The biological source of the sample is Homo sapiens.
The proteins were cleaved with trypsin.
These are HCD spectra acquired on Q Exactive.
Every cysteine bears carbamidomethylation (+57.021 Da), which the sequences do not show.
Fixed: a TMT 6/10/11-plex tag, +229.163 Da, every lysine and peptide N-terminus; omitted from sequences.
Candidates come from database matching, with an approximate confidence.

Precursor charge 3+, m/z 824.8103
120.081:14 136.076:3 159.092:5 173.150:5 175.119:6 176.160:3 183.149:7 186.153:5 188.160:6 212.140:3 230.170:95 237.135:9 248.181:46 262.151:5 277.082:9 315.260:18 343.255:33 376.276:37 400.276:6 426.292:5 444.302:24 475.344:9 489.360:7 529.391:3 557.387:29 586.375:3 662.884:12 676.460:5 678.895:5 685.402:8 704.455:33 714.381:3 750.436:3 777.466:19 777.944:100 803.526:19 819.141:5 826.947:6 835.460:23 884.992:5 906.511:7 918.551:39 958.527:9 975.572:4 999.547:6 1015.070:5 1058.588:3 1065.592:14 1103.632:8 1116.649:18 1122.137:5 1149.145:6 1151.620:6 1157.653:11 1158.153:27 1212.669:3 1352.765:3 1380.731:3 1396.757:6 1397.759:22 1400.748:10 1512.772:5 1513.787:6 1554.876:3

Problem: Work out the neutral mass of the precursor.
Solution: In daltons, 2471.409, from (m/z − 1.00728) × 3.

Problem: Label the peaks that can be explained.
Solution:
| m/z | ion |
|---|---|
| 376.276 | y1 +K |
| 475.344 | y2 +V |
| 777.466 | y5 +SSQ |
| 906.511 | y6 +E |
| 1116.649 | y8 +PL |
| 685.402 | y10 2+ +PR |
| 1554.876 | y12 +GQ |
| 777.944 | y12 2+ |
| 835.460 | y13 2+ +N[Deamidated] |
| 884.992 | y14 2+ +V |
| 958.527 | y15 2+ +F |
| 1015.070 | y16 2+ +L |
| 1065.592 | y17 2+ +T |
| 343.255 | b1 +L |
| 444.302 | b2 +T |
| 557.387 | b3 +L |
| 704.455 | b4 +F |
| 803.526 | b5 +V |
| 918.551 | b6 +N[Deamidated] |
| 975.572 | b7 +G |
| 1103.632 | b8 +Q |
| 678.895 | b10 2+ +PR |
| 999.547 | b16 2+ |
| 586.375 | y3-NH3 |
| 1352.765 | y10-NH3 |
| 826.947 | y13-NH3 2+ |
| 426.292 | b2-H2O |
| 315.260 | a1 |
| 529.391 | a3 |
| 676.460 | a4 |
| 819.141 | precursor-NH3 3+ |
| 120.081 | imm. F |
| 230.170 | intact tag |

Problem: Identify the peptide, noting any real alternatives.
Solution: {"LTLFVN[Deamidated]GQPRPLESSQVK": "99%"}

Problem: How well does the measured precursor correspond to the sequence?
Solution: The calculated m/z is 824.8124, so the error is -2.5 ppm.

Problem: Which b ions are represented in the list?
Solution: b1, b2, b3, b4, b5, b6, b7, b8, b10 and b16.